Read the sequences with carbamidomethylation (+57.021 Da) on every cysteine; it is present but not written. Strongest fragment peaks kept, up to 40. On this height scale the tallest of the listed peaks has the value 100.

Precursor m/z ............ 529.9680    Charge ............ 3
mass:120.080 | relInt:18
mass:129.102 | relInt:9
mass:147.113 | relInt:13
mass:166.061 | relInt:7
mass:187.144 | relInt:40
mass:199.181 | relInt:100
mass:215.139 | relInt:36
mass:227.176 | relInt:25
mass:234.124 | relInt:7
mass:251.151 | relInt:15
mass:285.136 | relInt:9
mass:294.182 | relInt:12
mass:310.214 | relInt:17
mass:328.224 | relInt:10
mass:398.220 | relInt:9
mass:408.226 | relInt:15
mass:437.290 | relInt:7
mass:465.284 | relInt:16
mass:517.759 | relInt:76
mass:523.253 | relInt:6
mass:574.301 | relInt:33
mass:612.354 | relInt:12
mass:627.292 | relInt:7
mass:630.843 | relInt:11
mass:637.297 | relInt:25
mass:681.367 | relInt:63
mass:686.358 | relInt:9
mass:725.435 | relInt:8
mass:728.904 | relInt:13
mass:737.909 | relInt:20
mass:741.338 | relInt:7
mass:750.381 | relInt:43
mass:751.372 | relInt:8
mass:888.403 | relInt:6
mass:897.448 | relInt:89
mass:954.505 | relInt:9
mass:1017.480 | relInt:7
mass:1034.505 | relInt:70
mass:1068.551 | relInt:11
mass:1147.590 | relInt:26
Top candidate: LLTIIHFINDNFK
Est. probability: 99%
Molecular formula: C76H118N18O19; Precursor error: +0.1 ppm; Source protein: Cytochrome P450 2F2 (Cyp2f2, P33267); Location: 195-207; Precursor neutral mass: 1586.882 Da; Residues whose order the peaks leave open: none
Interpreted peaks: Imm-F at 120.080; y1-H2O at 129.102; y1 at 147.113; int. LT-CO at 187.144; a2 at 199.181; int. LT at 215.139; b2 at 227.176; int. IH at 251.151; int. HF at 285.136; y2 at 294.182; b3-H2O at 310.214; b3 at 328.224; int. IHF at 398.220; y3 at 408.226; int. TIIH at 465.284; y8(2+) at 517.759; y4 at 523.253; y9(2+) at 574.301; y10(2+) at 630.843; y5 at 637.297; y11(2+) at 681.367; y12-H2O(2+) at 728.904; y12(2+) at 737.909; y6 at 750.381; y7 at 897.448; y8-NH3 at 1017.480; y8 at 1034.505; y9 at 1147.590

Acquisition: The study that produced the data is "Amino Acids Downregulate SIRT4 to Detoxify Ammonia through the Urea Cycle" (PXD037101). The sample was taken from Mus musculus. Sample conditions: material: liver; extract: carbamyl-lysine peptide immunoenrichment. The digest was prepared with trypsin. Spectra from Orbitrap Fusion Lumos, fragmentation method HCD.